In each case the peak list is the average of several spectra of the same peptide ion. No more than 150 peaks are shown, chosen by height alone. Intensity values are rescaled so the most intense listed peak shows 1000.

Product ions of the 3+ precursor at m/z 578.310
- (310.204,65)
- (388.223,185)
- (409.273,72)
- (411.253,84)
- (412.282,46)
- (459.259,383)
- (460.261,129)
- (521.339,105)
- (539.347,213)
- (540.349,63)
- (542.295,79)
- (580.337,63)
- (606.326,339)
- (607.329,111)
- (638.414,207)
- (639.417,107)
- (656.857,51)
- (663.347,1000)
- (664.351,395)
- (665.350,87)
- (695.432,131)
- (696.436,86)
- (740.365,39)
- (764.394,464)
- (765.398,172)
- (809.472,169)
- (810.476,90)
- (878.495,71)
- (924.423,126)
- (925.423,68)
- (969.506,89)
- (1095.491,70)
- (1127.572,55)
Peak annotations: y3 388.223; y4 459.259; y5 606.326; y6 663.347; y7 764.394; y8 924.423; y10 1095.491; b5 539.347; b6 638.414; b7 695.432; b8 809.472; b9 969.506; b11 1127.572; b5-H2O 521.339; PIV internal 310.204; PIVV internal 409.273; TPIV internal 411.253; PIVVGN internal 580.337; y4 13C 460.261; b5 13C 540.349; y5 13C 607.329; b6 13C 639.417; y6 13C 664.351; y6 13C2 665.350; b7 13C 696.436; y7 13C 765.398; b8 13C 810.476; y8 13C 925.423
Suggested sequence: KTPIVVGNC[Carbamidomethyl]TGFAVNR
Estimated probability: 99%
PTMs: carbamidomethylation on C9
Theoretical neutral mass: 1731.9090 Da
Explained intensity: 95%
Backbone bonds with an ion: 9 of 15
Stretches of unproven order: K1-V5, V14-R16

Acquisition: The sample material stems from Zea mays. Frag. method: CID.